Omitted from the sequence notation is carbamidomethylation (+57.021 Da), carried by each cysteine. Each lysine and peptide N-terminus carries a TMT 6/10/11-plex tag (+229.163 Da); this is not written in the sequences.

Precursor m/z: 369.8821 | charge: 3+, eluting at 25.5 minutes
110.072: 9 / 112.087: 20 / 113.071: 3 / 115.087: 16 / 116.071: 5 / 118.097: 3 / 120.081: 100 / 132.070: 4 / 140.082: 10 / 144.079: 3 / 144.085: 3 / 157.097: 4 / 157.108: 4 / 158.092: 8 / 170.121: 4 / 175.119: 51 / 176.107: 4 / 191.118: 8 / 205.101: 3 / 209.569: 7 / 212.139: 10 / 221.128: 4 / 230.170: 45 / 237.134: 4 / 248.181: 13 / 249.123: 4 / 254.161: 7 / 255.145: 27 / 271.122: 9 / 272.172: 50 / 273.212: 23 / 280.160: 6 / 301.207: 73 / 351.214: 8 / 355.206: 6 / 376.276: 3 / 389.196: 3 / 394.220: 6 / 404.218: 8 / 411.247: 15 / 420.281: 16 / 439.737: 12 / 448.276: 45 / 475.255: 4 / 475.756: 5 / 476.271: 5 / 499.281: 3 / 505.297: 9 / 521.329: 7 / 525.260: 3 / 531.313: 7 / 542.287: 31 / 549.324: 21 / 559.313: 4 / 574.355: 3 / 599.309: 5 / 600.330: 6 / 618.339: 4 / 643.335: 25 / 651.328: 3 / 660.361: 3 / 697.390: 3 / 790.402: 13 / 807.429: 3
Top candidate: AFTMRPR (high)
PTMs: only the fixed ones | Elemental formula: C46[13C]4H83N14[15N]O11S | Precursor mass error: +2.1 ppm | Share of listed intensity explained: 75% | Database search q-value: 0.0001 | From protein: Cytochrome P450 2W1 (CYP2W1, Q8TAV3) | Protein's organism: Homo sapiens | Neutral mass: 1106.624 Da
What each peak is: 120.081 -> imm F | 301.207 -> b1+ | 175.119 -> y1+ | 272.172 -> y2+ | 448.276 -> b2+ | 230.170 -> tag ion | 542.287 -> y4-NH3+ | 255.145 -> y2-NH3+ | 643.335 -> y5-NH3+ | 273.212 -> a1+ | 549.324 -> b3+ | 112.087 -> imm R-NH3 | 420.281 -> a2+ | 411.247 -> y3-NH3+ | 790.402 -> y6-NH3+ | 158.092 -> y1-NH3+ | 404.218 -> y6++ | 531.313 -> b3-H2O+ | 521.329 -> a3+ | 254.161 -> y2-H2O+ | 280.160 -> y4++ | 221.128 -> FT-CO internal | 559.313 -> y4+ | 249.123 -> FT internal | 157.108 -> y1-H2O+ | 660.361 -> y5+ | 807.429 -> y6+ | 389.196 -> TMR internal

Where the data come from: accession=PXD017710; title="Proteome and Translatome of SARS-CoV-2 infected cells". Material from Homo sapiens was analysed. Recorded for this sample: run type: fraction series; material: cells; fraction: 8. Proteolytic enzyme: trypsin. The fragmentation method was HCD, and the measurements were made on Q Exactive HF.